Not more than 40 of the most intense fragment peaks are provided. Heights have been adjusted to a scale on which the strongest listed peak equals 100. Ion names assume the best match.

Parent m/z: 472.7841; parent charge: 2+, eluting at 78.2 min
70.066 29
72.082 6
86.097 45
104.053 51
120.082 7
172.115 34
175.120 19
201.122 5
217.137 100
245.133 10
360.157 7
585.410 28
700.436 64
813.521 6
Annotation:
| m/z | ion |
|---|---|
| 217.137 | a2 |
| 700.436 | y6 |
| 104.053 | imm. M |
| 86.097 | imm. L/I |
| 585.410 | y5 |
| 175.120 | y1 |
| 245.133 | b2 |
| 360.157 | b3 |
| 813.521 | y7 |
Proposed sequence: MIDLALLR
Est. probability: 0.99
Explained intensity: 80%
Observed mass: 943.554 Da

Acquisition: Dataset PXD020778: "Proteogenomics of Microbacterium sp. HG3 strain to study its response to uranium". Source organism: Microbacterium sp. Sample conditions: strain: HG3. Enzyme: trypsin. The instrument was Q Exactive HF.